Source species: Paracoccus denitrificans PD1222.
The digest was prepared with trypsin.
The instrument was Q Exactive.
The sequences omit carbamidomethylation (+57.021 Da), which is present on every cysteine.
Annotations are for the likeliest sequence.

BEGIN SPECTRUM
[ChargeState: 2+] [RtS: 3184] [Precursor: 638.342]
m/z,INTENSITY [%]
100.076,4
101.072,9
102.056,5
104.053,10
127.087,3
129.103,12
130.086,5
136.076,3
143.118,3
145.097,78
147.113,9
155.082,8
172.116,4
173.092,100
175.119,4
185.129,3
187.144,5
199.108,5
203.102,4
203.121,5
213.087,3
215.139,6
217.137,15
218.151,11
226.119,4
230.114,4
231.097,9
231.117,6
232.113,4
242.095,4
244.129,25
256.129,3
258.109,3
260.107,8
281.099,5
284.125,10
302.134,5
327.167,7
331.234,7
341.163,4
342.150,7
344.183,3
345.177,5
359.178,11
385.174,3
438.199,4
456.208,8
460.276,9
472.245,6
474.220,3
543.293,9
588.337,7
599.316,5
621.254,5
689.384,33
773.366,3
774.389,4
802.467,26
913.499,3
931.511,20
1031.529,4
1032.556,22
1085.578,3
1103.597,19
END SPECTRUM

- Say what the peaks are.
  147.113: y1 +K
218.151: y2 +A
331.234: y3 +L
460.276: y4 +E
588.337: y5 +Q
689.384: y6 +T
802.467: y7 +I
931.511: y8 +E
1032.556: y9 +T
1103.597: y10 +A
173.092: b2 +TA
244.129: b3 +A
345.177: b4 +T
474.220: b5 +E
129.103: y1-H2O
130.086: y1-NH3
913.499: y8-H2O
1085.578: y10-H2O
543.293: y10-H2O²⁺
155.082: b2-H2O
226.119: b3-H2O
327.167: b4-H2O
456.208: b5-H2O
145.097: a2
185.129: internal-LA
187.144: internal-IT-CO
203.102: internal-TE-CO
213.087: internal-TE-H2O
215.139: internal-IT
230.114: internal-TQ
231.097: internal-TE
258.109: internal-QE
284.125: internal-ATE-H2O
302.134: internal-ATE
344.183: internal-TEI
101.072: imm. Q
102.056: imm. E

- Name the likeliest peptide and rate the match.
  TAATEITQELAK (confident)

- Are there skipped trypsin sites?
  It has none.

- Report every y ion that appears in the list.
  y1, y2, y3, y4, y5, y6, y7, y8, y9 and y10.

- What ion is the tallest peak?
  For m/z 173.092, the assignment is b2: the first 2 residues (TA), charge 1+.

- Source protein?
  FAS1-like dehydratase domain-containing protein (Pden_3229, A1B716), residues 2 to 13.